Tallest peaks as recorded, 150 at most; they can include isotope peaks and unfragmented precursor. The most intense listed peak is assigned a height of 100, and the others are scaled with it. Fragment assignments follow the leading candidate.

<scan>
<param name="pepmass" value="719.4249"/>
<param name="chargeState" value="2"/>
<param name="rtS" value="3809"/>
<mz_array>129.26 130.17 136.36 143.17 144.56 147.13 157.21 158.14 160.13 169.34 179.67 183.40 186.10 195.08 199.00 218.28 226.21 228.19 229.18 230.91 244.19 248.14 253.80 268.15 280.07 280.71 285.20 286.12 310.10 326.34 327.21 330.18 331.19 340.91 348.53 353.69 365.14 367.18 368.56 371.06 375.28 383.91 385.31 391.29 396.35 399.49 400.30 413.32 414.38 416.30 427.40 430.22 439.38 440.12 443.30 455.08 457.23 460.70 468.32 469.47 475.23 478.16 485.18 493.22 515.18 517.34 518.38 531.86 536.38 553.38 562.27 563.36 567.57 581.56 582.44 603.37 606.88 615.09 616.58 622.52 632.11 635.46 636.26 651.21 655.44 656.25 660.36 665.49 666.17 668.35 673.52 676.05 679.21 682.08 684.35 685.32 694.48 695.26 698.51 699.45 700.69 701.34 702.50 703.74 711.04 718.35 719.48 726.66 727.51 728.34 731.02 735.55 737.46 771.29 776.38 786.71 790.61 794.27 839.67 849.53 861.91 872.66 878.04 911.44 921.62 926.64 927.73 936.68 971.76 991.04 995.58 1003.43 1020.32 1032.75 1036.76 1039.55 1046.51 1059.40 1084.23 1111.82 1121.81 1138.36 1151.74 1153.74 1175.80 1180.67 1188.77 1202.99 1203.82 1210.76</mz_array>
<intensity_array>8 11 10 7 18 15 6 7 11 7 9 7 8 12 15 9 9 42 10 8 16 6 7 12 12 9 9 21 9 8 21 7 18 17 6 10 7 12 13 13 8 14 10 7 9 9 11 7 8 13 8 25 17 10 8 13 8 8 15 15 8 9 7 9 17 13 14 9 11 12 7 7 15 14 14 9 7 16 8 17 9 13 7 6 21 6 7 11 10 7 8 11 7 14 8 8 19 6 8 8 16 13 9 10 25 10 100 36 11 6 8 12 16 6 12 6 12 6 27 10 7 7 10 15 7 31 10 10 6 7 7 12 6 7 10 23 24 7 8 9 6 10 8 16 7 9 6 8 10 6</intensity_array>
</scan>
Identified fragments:
* 726.66 = y_8
* 926.64 = y_10
* 839.67 = y_9
* 430.22 = y_4
* 655.44 = y_7
* 331.19 = y_3
* 1153.74 = y_12
* 147.13 = y_1
* 268.15 = b_3-NH3
* 367.18 = b_4-NH3
* 727.51 = y_8 iso1
* 927.73 = y_10 iso1
* 218.28 = y_2
* 285.20 = b_3
* 186.10 = b_2
* 158.14 = a_2
* 656.25 = y_7 iso1
Candidate: QGVVQSIAGPAVIAK
Conf.: very strong, 99%
Mods: none
Molecular formula: C64H112N18O19
Explained intensity: 15%
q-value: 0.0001
Protein match: V-type ATP synthase alpha chain (atpA, Q9RWG8)
Location: 6-20

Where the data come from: The peptides come from proteins digested with trypsin. Fragmentation | HCD. Expect fragment mass errors of up to 0.5 m/z.